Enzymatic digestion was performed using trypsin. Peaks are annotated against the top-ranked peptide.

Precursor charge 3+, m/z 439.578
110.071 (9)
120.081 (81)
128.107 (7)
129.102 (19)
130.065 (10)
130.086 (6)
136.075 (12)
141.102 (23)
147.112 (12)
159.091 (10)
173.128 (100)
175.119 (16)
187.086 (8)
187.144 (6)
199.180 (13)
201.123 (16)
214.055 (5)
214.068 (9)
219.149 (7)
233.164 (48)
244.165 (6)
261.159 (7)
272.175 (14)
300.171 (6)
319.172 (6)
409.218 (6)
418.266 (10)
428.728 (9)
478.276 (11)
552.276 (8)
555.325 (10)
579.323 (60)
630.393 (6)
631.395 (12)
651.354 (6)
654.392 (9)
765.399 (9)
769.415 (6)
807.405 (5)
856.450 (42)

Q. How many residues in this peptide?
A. A total of 12 residues.

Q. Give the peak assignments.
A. a2 = 173.128 | imm. F = 120.081 | IF-CO internal = 233.164 | y8 = 856.450 | y1-H2O = 129.102 | b2 = 201.123 | y1 = 147.112 | y5 = 555.325 | y4 = 418.266 | y6 = 654.392 | y8(2+) = 428.728 | imm. H = 110.071 | IF internal = 261.159 | y1-NH3 = 130.086 | HLGT internal = 409.218 | y7 = 769.415

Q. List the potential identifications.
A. SIFISDVHLGTK (confident, 99%)

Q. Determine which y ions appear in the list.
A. y1, y4, y5, y6, y7 and y8.

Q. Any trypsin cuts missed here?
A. No site was missed.